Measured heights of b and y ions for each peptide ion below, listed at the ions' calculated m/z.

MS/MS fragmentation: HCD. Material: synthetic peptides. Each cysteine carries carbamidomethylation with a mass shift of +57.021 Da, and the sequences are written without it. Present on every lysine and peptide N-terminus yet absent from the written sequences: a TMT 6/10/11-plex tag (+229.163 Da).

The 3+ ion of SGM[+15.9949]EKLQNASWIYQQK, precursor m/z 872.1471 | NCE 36
317.20	11 (b1)
374.22	3 (b2)
376.28	48 (y1)
504.33	47 (y2)
560.83	6 (b6++)
624.85	9 (b7++)
632.39	45 (y3)
681.88	14 (b8++)
717.39	14 (b9++)
760.91	30 (b10++)
795.46	100 (y4)
804.44	2 (y11++)
853.95	16 (b11++)
908.54	42 (y5)
910.49	11 (b12++)
983.07	8 (y12++)
992.02	3 (b13++)
1007.56	2 (b5)
1047.59	6 (y13++)
1056.05	2 (b14++)
1094.62	23 (y6)
1120.08	2 (b15++)
1181.65	25 (y7)
1252.69	11 (y8)
1366.73	11 (y9)
1494.79	5 (y10)
1520.81	2 (b10)
1607.87	3 (y11)

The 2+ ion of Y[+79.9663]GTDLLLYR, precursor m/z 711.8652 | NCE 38
175.12	84 (y1)
338.18	24 (y2)
451.27	20 (y3)
473.20	15 (b1)
530.22	4 (b2)
564.35	13 (y4)
631.27	6 (b3)
677.43	95 (y5)
746.30	100 (b4)
792.46	7 (y6)
859.38	51 (b5)
893.51	4 (y7)
950.53	13 (y8)
972.46	46 (b6)
1085.55	20 (b7)
1248.61	9 (b8)

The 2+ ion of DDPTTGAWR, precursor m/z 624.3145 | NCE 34
175.12	19 (y1)
345.20	15 (b1)
361.20	2 (y2)
460.22	100 (b2)
489.26	2 (y4)
557.28	1 (b3)
590.30	2 (y5)
658.32	3 (b4)
759.37	2 (b5)
788.40	89 (y7)
816.39	8 (b6)
887.43	17 (b7)
903.43	8 (y8)
1073.51	4 (b8)

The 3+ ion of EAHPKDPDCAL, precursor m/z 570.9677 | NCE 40
132.10	18 (y1)
203.14	8 (y2)
284.16	28 (b3++)
332.68	1 (b4++)
359.21	44 (b1)
363.17	4 (y3)
430.25	100 (b2)
511.31	19 (b5++)
567.31	77 (b3)
568.83	88 (b6++)
575.25	3 (y5)
617.35	1 (b7++)
664.36	1 (b4)
674.87	27 (b8++)
754.88	3 (b9++)
1144.59	3 (y8)